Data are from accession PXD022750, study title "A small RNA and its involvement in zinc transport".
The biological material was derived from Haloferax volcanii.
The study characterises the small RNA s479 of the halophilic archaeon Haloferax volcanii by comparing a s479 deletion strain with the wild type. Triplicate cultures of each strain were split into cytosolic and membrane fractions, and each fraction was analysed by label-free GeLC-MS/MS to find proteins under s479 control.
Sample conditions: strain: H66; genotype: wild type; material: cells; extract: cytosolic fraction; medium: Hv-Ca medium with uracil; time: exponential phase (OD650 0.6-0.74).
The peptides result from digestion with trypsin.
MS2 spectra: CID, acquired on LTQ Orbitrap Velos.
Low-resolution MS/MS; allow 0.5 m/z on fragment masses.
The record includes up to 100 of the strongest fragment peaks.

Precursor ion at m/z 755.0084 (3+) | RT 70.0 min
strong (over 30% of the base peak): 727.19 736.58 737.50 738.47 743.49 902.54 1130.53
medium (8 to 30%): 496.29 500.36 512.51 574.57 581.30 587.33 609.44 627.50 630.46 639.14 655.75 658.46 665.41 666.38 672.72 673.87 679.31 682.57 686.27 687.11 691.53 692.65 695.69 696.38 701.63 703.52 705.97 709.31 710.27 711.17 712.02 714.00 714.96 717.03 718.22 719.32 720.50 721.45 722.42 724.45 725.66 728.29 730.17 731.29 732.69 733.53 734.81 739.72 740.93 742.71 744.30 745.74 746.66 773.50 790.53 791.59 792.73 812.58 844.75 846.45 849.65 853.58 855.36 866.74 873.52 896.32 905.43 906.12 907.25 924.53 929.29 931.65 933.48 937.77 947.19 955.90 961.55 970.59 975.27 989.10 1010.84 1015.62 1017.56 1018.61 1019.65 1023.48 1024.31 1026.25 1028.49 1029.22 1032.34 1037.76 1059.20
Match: VIWTSDSGSSSSTLQSWTYNG (fairly high, 90%)
Modified residues: none
Theoretical neutral mass: 2262.0077 Da
Mass error: -1.9 ppm
Explained intensity: 8%
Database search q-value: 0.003
Precursor neutral mass: 2262.003 Da
Ions assigned: 727.19 (y6); 855.36 (y7); 500.36 (b4); 587.33 (b5); 846.45 (b8); 933.48 (b9); 812.58 (b16^2); 728.29 (y6 iso1)